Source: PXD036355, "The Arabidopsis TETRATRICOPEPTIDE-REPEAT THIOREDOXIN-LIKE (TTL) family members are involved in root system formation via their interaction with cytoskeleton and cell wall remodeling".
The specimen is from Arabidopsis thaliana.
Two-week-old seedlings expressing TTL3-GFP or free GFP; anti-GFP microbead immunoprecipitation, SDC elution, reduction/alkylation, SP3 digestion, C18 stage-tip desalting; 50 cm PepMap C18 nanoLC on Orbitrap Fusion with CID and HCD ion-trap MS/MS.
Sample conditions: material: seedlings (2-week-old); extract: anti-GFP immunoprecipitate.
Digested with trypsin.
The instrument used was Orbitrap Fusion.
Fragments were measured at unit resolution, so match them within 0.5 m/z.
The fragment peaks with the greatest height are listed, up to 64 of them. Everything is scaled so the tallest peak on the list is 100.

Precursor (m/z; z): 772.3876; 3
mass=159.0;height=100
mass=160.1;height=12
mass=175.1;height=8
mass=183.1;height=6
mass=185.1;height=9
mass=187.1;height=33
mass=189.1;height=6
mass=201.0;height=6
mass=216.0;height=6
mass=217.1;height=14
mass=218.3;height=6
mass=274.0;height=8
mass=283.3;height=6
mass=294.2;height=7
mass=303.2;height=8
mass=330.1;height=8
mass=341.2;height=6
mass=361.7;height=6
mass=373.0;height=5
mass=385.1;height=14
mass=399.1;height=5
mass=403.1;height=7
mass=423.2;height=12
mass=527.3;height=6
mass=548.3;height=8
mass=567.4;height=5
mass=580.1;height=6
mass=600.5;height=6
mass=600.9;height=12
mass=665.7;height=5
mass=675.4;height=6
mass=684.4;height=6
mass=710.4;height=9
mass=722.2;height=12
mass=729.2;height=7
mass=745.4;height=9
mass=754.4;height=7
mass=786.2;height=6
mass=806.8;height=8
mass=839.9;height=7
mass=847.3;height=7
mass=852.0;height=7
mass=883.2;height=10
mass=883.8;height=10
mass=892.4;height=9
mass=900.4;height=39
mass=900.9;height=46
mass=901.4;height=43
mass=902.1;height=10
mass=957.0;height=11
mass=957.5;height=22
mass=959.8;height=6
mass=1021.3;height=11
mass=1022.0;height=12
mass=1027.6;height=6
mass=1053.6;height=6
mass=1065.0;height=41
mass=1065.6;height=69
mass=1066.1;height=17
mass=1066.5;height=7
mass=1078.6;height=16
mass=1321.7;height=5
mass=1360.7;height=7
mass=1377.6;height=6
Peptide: SVSELPIMHQDWLNGK[+57.0215]EFK
Match confidence: 65%
Marked peaks:
159.0 → Imm-W
900.9 → y14(2+)
1065.0 → y17(2+)
187.1 → b2
1078.6 → y8
385.1 → b4-18
423.2 → y3
1022.0 → y16(2+)
600.9 → y14(3+)
957.0 → y15(2+)
892.4 → y7
710.4 → y17(3+)
274.0 → b3
403.1 → b4
852.0 → y13(2+)
294.2 → y2
1321.7 → y10